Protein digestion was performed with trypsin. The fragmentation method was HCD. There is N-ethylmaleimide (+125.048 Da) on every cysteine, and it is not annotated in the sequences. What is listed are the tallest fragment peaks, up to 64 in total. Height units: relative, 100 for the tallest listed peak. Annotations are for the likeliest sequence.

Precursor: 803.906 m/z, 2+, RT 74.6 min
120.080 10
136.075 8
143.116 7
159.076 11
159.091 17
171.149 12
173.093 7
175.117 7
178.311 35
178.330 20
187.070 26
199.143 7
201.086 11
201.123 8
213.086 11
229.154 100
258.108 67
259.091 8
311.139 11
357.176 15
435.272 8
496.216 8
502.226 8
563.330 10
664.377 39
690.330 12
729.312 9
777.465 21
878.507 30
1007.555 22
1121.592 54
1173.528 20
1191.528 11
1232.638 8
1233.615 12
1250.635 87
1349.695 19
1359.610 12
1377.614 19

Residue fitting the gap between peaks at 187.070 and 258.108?
Subtraction gives 71.038, which matches the residue mass of alanine (A) (71.037).

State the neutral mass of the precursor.
1605.797 Da, calculated as (m/z − 1.00728) × 2.

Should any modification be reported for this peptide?
No.

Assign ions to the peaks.
175.117 = y1 +R; 435.272 = y3 +FL; 563.330 = y4 +Q; 664.377 = y5 +T; 777.465 = y6 +I; 878.507 = y7 +T; 1007.555 = y8 +E; 1121.592 = y9 +N; 1250.635 = y10 +E; 1349.695 = y11 +V; 187.070 = b2 +DA; 258.108 = b3 +A; 357.176 = b4 +V; 729.312 = b7 +ENE; 1232.638 = y10-H2O; 1233.615 = y10-NH3; 159.076 = a2; 120.080 = immonium F

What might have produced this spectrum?
DAAVENETITQFLR (99%)